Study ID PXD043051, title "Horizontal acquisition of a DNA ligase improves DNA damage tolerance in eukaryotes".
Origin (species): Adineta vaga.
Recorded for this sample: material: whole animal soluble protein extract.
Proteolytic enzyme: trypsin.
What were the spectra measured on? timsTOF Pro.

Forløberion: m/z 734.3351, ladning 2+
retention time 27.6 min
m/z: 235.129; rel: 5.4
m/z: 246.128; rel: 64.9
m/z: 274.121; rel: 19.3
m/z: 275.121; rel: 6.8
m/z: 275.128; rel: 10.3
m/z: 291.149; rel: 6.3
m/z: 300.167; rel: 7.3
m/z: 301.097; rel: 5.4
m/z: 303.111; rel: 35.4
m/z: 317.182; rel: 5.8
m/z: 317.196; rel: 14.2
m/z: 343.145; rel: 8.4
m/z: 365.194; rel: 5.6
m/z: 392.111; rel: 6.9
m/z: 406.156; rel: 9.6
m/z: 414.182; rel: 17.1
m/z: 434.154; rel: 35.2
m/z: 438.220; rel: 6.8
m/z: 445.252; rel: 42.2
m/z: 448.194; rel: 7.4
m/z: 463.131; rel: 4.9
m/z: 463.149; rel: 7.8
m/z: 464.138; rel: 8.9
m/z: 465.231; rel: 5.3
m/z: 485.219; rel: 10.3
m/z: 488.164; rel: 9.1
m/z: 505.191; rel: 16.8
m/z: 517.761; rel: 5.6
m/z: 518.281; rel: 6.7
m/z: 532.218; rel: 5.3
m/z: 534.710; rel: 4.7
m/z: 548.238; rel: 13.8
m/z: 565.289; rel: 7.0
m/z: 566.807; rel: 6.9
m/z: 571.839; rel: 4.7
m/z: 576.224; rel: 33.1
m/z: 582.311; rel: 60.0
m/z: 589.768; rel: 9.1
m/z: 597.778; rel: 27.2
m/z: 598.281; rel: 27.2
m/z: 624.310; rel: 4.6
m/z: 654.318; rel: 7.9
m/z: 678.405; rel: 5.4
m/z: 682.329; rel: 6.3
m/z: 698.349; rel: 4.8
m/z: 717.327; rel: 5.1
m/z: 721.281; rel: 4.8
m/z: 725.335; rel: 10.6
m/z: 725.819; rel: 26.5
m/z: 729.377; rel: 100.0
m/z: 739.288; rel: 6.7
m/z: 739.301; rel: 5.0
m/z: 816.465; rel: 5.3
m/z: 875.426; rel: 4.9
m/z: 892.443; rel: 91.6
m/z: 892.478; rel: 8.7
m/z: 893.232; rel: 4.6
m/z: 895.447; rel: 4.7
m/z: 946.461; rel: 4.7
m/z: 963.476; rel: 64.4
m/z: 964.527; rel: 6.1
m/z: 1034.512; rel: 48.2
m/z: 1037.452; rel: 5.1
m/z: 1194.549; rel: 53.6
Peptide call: C[Carbamidomethyl]IC[Carbamidomethyl]AAYFHQAAR (confidence 0.99)
Chemical formula: C63H94N20O17S2
Monoisotopic mass: 1466.6547 Da
Explained intensity: 78%
Cleavages seen: 9 of 11
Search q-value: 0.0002
Precursor neutral mass: 1466.656 Da
Peak identities:
246.128,a2+
274.121,b2+
300.167,y3-NH3+
303.111,int(C[Carbamidomethyl]AA)
317.196,y3+
365.194,y6++
406.156,a3+
434.154,b3+
445.252,y4+
448.194,int(YFH)
505.191,b4+
517.761,y9++
565.289,y5-NH3+
576.224,b5+
582.311,y5+
597.778,y10++
598.281,y10++ isotope
654.318,y11++
721.281,b6-H2O+
725.335,parent-H2O++
725.819,parent-NH3++
729.377,y6+
739.288,b6+
875.426,y7-NH3+
892.443,y7+
946.461,y8-NH3+
963.476,y8+
1034.512,y9+
1194.549,y10+